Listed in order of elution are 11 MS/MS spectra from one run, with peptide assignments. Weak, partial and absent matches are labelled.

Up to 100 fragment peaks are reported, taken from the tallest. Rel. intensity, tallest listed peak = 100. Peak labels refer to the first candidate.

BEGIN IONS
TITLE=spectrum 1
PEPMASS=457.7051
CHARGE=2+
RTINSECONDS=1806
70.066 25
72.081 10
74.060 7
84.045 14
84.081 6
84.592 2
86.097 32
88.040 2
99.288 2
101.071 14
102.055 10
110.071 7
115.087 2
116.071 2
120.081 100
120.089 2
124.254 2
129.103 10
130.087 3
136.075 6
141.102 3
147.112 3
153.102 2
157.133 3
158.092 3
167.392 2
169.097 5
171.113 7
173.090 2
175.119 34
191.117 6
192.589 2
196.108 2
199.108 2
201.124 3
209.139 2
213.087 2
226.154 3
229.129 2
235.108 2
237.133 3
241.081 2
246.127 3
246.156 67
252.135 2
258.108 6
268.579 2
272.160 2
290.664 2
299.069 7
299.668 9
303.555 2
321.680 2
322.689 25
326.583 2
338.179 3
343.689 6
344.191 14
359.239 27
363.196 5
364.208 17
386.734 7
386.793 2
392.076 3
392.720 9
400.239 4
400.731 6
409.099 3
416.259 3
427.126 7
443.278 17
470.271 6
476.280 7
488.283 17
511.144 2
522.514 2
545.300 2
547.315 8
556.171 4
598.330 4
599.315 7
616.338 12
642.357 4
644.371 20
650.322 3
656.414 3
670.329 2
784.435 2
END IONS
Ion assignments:
175.12 → y1 +R
246.16 → y2 +A
359.24 → y3 +L
488.28 → y4 +E
616.34 → y5 +Q
299.07 → b2 +FC(triox)
427.13 → b3 +Q
556.17 → b4 +E
158.09 → y1-NH3
229.13 → y2-NH3
470.27 → y4-H2O
598.33 → y5-H2O
599.32 → y5-NH3
299.67 → y5-H2O^2
258.11 → int QE
409.10 → int C(triox)QE
84.05 → immonium E-H2O
86.10 → immonium L/I
101.07 → immonium Q
102.06 → immonium E
120.08 → immonium F
Assignment: FC(triox)QELAR
Confidence: 0.90
Next best: nothing close

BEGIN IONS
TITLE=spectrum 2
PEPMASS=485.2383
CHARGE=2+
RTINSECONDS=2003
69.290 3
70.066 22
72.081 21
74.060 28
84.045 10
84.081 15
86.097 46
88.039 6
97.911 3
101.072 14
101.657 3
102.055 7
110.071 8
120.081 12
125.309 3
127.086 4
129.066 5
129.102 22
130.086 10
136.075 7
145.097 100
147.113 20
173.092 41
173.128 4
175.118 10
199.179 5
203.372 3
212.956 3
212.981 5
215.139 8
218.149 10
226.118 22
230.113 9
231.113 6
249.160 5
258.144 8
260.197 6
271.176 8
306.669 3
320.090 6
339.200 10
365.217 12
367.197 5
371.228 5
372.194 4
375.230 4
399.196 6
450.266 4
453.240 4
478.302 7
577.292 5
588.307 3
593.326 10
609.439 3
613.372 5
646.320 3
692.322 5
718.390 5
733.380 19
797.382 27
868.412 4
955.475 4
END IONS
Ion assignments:
147.11 → y1 +K
218.15 → y2 +A
365.22 → y3 +F
478.30 → y4 +I
593.33 → y5 +D
797.38 → y7 +GM(ox)
399.20 → y7^2
173.09 → b2 +TA
230.11 → b3 +G
129.10 → y1-H2O
130.09 → y1-NH3
367.20 → y7-CH4SO^2
74.06 → a1
145.10 → a2
453.24 → precursor-CH4SO^2
101.07 → int AG-CO
129.07 → int AG
320.09 → int GM(ox)D
84.08 → immonium K-NH3
86.10 → immonium L/I
88.04 → immonium D
120.08 → immonium F
Assignment: TAGM(ox)DIFAK
Confidence: 0.99
Next best: nothing close

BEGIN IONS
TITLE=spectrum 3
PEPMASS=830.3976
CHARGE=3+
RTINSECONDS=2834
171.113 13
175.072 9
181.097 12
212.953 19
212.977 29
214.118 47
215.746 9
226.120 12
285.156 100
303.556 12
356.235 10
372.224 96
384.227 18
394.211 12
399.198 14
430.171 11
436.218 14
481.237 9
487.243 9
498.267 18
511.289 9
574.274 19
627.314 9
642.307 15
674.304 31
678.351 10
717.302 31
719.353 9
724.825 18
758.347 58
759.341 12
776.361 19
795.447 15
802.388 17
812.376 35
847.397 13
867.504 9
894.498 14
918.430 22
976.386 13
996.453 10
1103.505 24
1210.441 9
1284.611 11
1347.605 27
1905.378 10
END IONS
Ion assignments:
372.22 → y3 +PQK
487.24 → y4 +D
574.27 → y5 +S
776.36 → y6 +W(ox)
847.40 → y7 +A
918.43 → y8 +A
1103.51 → y10 +GQ
996.45 → y18^2
214.12 → b2 +VN
285.16 → b3 +A
384.23 → b4 +V
498.27 → b5 +N
795.45 → b8 +PTV
894.50 → b9 +V
758.35 → y6-H2O
759.34 → y6-NH3
481.24 → b5-NH3
678.35 → b7-H2O
171.11 → int AV
226.12 → int PQ
399.20 → int NAVN
Assignment: VNAVNPTVVMTPM(diox)GQAAW(ox)SDPQK
Confidence: 0.90
Next best: nothing close

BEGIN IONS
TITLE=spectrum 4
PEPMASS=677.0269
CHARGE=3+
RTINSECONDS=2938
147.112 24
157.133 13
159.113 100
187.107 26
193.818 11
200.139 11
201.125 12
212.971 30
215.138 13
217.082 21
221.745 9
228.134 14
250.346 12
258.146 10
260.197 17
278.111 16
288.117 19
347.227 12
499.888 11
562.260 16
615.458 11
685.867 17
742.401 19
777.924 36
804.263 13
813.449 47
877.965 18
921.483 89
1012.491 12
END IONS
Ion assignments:
147.11 → y1 +K
260.20 → y2 +L
347.23 → y3 +S
685.87 → y13^2
742.40 → y14^2 +L
777.92 → y15^2 +A
813.45 → y16^2 +A
877.97 → y17^2 +E
921.48 → y18^2 +S
187.11 → b2 +SV
159.11 → a2
201.13 → int SL
215.14 → int LT
217.08 → int SE
288.12 → int SEA
Assignment: SVSEAALTRPEGPLGTDSLK as its M+1 isotope
Confidence: 0.90
Next best: nothing close

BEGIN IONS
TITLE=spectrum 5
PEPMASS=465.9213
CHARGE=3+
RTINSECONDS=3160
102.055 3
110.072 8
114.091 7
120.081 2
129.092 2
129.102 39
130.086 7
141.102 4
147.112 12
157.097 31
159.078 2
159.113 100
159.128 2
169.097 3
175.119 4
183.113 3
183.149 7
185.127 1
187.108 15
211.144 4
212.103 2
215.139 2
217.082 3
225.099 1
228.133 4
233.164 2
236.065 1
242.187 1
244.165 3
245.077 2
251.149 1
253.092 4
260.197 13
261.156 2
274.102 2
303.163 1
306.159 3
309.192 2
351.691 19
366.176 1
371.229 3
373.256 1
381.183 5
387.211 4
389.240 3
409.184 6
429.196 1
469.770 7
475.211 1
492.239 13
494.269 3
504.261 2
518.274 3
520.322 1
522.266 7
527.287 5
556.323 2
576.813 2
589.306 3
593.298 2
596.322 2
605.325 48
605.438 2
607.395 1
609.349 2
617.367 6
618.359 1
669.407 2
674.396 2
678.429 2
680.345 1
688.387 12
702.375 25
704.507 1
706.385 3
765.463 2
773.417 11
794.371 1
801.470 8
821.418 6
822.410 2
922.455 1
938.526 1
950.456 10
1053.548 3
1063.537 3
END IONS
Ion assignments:
147.11 → y1 +K
260.20 → y2 +I
389.24 → y3 +E
504.26 → y4 +D
688.39 → y6 +AL
801.47 → y7 +L
938.53 → y8 +H
469.77 → y8^2
1053.55 → y9 +D
527.29 → y9^2
576.81 → y10^2 +V
605.33 → y11^2 +G
187.11 → b2 +SV
129.10 → y1-H2O
130.09 → y1-NH3
242.19 → y2-H2O
371.23 → y3-H2O
518.27 → y9-H2O^2
596.32 → y11-H2O^2
169.10 → b2-H2O
159.11 → a2
157.10 → int VG
185.13 → int LA
217.08 → int DE-CO
225.10 → int DH-CO
245.08 → int DE
251.15 → int HL
253.09 → int DH
366.18 → int DHL
409.18 → int GVDH
429.20 → int ALDE
102.06 → immonium E
110.07 → immonium H
Assignment: SVGVDHLALDEIK
Confidence: 0.99
Next best: nothing close

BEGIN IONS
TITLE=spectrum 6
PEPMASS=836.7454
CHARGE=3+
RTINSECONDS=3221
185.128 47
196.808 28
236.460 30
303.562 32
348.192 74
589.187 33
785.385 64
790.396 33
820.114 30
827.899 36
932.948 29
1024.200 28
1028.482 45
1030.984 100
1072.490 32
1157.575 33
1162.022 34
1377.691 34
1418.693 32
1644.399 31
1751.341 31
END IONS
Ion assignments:
785.39 → y7
1028.48 → y9 +NE
1418.69 → y12 +YVK
1030.98 → y17^2
185.13 → b2 +LA
348.19 → b3 +Y
1072.49 → b9-NH3
Assignment: LAYVWNNDIYVKNEPNSPSQR as its M+1 isotope
Confidence: 0.85
Next best: nothing close

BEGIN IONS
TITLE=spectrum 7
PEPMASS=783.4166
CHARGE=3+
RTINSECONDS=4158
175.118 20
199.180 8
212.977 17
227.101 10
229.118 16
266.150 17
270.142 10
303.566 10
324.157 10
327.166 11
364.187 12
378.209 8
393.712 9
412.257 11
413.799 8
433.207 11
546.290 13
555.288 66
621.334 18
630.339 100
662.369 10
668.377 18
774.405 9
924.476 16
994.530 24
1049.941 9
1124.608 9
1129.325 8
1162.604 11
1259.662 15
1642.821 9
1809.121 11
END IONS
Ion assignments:
175.12 → y1 +R
555.29 → y5
668.38 → y6 +L
994.53 → y10
1259.66 → y13 +PPA
630.34 → y13^2
621.33 → y13-H2O^2
270.14 → b3-H2O
433.21 → b4-H2O
546.29 → b5-H2O
227.10 → int PE
266.15 → int PPA
324.16 → int PEP
327.17 → int APGT
364.19 → int ISY
412.26 → int LLGQ
Assignment: SISYLLGQPEPPAPGTALPAPDR as its M+1 isotope
Confidence: 0.90
Next best: nothing close

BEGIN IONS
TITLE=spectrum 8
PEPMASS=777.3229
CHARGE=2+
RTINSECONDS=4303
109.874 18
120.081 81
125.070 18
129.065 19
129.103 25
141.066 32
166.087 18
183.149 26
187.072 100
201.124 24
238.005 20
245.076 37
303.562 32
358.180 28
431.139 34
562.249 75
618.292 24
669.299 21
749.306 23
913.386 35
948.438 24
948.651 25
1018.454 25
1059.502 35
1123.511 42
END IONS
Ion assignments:
166.09 → y1 +F
562.25 → y4 +HQM
913.39 → y7 +M(ox)GF
1123.51 → y9 +PI
187.07 → b2 +AD
431.14 → b4 +ED
749.31 → y6-NH3
245.08 → int DE
358.18 → int PIM(ox)
120.08 → immonium F
Assignment: ADEDPIM(ox)GFHQMF
Confidence: 0.50
Next best: ADEDPIMGFHQM(ox)F (0.25)
The doubt is over which residue is modified.

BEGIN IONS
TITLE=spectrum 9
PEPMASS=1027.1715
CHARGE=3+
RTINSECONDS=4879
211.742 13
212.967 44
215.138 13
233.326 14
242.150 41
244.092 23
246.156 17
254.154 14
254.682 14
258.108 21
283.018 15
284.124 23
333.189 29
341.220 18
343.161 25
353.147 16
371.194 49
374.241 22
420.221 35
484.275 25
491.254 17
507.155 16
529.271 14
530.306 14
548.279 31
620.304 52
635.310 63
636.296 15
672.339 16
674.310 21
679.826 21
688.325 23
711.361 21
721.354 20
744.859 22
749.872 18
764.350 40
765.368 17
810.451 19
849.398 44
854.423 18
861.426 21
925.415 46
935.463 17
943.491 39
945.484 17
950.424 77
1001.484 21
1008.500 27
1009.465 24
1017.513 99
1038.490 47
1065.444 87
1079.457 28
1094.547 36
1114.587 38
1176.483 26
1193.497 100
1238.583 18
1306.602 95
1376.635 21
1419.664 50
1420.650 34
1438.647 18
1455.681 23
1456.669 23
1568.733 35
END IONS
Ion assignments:
246.16 → y2 +AR
333.19 → y3 +S
420.22 → y4 +S
491.25 → y5 +A
548.28 → y6 +G
635.31 → y7 +S
764.35 → y8 +E
950.42 → y10 +GE
1065.44 → y11 +D
1193.50 → y12 +Q
1306.60 → y13 +L
1419.66 → y14 +I
849.40 → b8
1176.48 → y12-NH3
242.15 → int GLA
284.12 → int PAD
341.22 → int VGLA
Assignment: VDLSSSM(ox)LPADSVGLAVILQDGEESGASSAR as its M+2 isotope
Confidence: 0.90
Next best: nothing close

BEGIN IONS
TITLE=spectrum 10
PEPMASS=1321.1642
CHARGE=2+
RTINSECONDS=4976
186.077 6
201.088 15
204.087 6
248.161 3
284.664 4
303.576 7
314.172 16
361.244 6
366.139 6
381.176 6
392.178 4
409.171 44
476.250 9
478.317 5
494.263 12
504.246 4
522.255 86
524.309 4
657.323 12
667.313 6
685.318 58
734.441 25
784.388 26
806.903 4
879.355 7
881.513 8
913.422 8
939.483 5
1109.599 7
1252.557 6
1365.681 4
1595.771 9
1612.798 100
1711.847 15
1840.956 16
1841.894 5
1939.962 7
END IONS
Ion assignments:
248.16 → y2 +TK
361.24 → y3 +L
524.31 → y4 +Y
734.44 → y6 +PL
881.51 → y7 +F
1109.60 → y10 +GGN
1612.80 → y14
806.90 → y14^2
1939.96 → y17 +VEV
1595.77 → y14-NH3
409.17 → b4-NH3
522.26 → b5-NH3
685.32 → b6-NH3
784.39 → b7-NH3
913.42 → b8-NH3
201.09 → int AE
314.17 → int AEL
392.18 → int YVE
Assignment: QPAELYVEVPENYGGNFPLYLTK
Confidence: 0.90
Next best: nothing close

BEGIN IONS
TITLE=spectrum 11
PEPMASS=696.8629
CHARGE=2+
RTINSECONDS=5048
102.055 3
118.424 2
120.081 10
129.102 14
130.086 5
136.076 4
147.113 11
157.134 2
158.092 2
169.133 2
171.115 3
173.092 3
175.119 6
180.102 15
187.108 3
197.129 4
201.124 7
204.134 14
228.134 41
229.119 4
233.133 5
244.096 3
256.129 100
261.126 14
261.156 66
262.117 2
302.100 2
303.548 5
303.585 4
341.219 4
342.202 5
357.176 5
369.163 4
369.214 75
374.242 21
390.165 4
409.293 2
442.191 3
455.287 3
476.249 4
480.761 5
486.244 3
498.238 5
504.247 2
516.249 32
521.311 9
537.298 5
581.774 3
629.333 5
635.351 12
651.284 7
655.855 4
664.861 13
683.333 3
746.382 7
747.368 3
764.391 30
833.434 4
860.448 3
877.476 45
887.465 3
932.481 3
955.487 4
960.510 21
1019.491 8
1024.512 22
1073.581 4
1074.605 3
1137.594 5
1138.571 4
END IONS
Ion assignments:
147.11 → y1 +K
204.13 → y2 +G
261.16 → y3 +G
374.24 → y4 +I
521.31 → y5 +F
635.35 → y6 +N
764.39 → y7 +E
877.48 → y8 +L
1024.51 → y9 +M(ox)
1137.59 → y10 +L
256.13 → b3 +(fo)-GGL
369.21 → b4 +L
516.25 → b5 +M(ox)
629.33 → b6 +L
1019.49 → b9 +ENF
129.10 → y1-H2O
130.09 → y1-NH3
187.11 → y2-NH3
746.38 → y7-H2O
747.37 → y7-NH3
860.45 → y8-NH3
960.51 → y9-CH4SO
504.25 → y9-NH3^2
498.24 → b5-H2O
955.49 → b9-CH4SO
228.13 → a3
341.22 → a4
664.86 → precursor-CH4SO^2
171.12 → int GL
233.13 → int LM(ox)-CO
261.13 → int LM(ox)
262.12 → int NF
357.18 → int LEN
102.06 → immonium E
120.08 → immonium F
Assignment: (fo)-GGLLM(ox)LENFIGGK
Confidence: 0.85
Next best: nothing close

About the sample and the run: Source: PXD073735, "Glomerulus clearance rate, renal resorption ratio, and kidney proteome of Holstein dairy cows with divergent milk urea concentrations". Source organism: Bos taurus. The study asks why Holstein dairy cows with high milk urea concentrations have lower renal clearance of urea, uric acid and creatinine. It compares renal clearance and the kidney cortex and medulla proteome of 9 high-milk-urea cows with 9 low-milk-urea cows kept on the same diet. Sample conditions: strain: German Holstein; material: kidney cortex and medulla; medium: total mixed ration, 15% crude protein. Digestion enzyme: trypsin. The mass spectrometer was Q Exactive HF.